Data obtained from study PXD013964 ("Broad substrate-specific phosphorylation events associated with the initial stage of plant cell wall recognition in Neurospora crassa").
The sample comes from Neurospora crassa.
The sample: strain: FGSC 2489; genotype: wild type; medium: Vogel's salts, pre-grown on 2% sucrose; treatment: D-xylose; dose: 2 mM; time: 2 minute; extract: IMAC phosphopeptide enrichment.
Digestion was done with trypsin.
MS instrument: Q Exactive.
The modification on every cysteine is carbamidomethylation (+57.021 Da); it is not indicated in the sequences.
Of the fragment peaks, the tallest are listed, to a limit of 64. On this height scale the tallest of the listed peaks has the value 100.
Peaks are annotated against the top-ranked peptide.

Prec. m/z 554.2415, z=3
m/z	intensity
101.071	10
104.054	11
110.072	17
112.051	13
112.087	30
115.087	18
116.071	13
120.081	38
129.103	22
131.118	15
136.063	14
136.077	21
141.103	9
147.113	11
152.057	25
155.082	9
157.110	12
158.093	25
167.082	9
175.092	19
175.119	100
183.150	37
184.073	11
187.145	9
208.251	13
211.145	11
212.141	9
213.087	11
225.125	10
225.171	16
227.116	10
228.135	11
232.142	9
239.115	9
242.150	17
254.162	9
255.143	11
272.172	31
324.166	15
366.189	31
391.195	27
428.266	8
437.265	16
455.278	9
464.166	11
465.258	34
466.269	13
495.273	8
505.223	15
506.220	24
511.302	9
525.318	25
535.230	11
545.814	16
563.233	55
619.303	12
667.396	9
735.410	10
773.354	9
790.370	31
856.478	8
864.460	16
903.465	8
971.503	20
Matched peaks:
175.119: y1 +R
391.195: y3 +SE
506.220: y4 +D
619.303: y5 +L
790.370: y7 +GN
903.465: y8 +L
157.110: y1-18
158.093: y1-17
773.354: y7-17
464.166: b4-98
563.233: b5-98
112.087: immonium R-17
Likeliest peptide: RGS(+79.97)T(+79.97)VPLGNLDSER
Estimated probability: 99%
Next best: none found
Elemental formula: C61H107N21O29P2
Calculated monoisotopic mass: 1659.7019 Da
Mass error: +0.5 ppm
Explained intensity: 31%
Backbone bonds with an ion: 6 of 13
Protein's organism: Neurospora crassa
Precursor neutral mass: 1659.703 Da
Order not fixed by the main ion series: R1-P6, G8-N9, S12-E13